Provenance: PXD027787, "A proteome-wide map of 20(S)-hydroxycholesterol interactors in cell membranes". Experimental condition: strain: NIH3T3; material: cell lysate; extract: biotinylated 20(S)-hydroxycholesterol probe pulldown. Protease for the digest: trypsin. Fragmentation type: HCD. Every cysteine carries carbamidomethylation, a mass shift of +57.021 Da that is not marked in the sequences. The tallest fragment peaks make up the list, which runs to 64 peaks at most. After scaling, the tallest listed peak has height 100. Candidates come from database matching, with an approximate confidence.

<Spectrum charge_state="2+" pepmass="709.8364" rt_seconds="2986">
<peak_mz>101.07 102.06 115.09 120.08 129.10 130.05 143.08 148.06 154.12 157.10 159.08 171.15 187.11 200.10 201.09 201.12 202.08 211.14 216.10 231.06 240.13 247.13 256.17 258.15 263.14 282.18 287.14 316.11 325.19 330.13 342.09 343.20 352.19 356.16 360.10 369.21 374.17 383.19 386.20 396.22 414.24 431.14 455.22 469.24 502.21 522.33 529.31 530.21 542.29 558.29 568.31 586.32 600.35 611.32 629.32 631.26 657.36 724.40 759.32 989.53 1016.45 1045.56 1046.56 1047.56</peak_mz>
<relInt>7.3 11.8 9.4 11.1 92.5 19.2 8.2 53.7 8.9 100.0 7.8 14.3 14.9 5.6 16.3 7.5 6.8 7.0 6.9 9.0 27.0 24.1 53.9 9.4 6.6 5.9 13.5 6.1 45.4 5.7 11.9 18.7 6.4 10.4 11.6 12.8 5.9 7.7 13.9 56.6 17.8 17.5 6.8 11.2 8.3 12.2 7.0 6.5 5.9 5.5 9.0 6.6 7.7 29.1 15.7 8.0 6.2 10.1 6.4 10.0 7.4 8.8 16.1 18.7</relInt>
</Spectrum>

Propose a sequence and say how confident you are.
* [Carbamyl]-IVSAQSLAEDDVE	fairly high

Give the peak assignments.
157.10 is b1; 129.10 is a1; 396.22 is b4-H2O; 256.17 is b2; 148.06 is y1; 325.19 is b3-H2O; 611.32 is b6-H2O; 240.13 is int. VSA-H2O; 247.13 is y2; 130.05 is y1-H2O; 343.20 is b3; 414.24 is b4; 431.14 is int. AEDD; 201.09 is int. AE; 629.32 is b6; 187.11 is int. VS; 386.20 is int. VSAQ; 287.14 is int. SAQ; 342.09 is int. EDD-H2O; 102.06 is Imm-E; 360.10 is int. EDD; 724.40 is b7-H2O; 258.15 is int. VSA; 231.06 is int. DD; 159.08 is int. SA; 201.12 is int. SL; 101.07 is Imm-Q; 216.10 is int. QS; 316.11 is int. AED; 374.17 is int. SAQS; 542.29 is b5; 330.13 is int. DDV; 200.10 is int. AQ

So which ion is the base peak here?
The m/z 157.10 peak is b1, meaning the first residue (I), charge 1+.